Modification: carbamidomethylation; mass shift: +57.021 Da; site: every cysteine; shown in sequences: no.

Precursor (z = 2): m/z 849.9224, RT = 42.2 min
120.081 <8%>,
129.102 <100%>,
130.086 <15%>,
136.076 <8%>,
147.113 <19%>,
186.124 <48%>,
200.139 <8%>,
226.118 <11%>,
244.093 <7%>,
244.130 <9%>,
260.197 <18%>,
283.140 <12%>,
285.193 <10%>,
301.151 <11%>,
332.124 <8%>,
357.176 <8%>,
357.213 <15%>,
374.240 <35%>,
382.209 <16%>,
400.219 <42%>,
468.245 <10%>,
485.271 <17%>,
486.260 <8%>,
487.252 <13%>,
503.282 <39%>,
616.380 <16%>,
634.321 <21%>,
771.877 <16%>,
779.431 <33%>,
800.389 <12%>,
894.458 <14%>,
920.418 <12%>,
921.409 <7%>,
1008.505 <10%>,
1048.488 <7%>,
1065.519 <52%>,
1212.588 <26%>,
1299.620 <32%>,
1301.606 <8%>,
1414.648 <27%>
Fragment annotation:
  147.113 y1 +K
  260.197 y2 +L
  374.240 y3 +N
  503.282 y4 +E
  779.431 y6 +YI
  894.458 y7 +D
  1008.505 y8 +N
  1065.519 y9 +G
  1212.588 y10 +F
  1299.620 y11 +S
  1414.648 y12 +D
  771.877 y13++ +K
  800.389 y14++ +G
  285.193 b3 +VGK
  400.219 b4 +D
  487.252 b5 +S
  634.321 b6 +F
  920.418 b9 +GND
  130.086 y1-NH3
  357.213 y3-NH3
  485.271 y4-H2O
  486.260 y4-NH3
  1048.488 y9-NH3
  382.209 b4-H2O
  129.102 a2
  186.124 int. GK
  244.093 int. EN
  244.130 int. KD
  301.151 int. GKD
  357.176 int. IEN
  120.081 immonium F
  136.076 immonium Y
Rank 1: VGKDSFGNDYIENLK
Probability correct: 99%
Molecular formula: C75H115N19O26
Theoretical neutral mass: 1697.8261 Da
Share of listed intensity explained: 90%
Protein: Ribokinase (RBKS, Q9H477)
Protein positions: 75-89
Species: Homo sapiens
Observed mass: 1697.830 Da

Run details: Derived from Homo sapiens. Protease for the digest: trypsin. MS2 fragmentation method: HCD.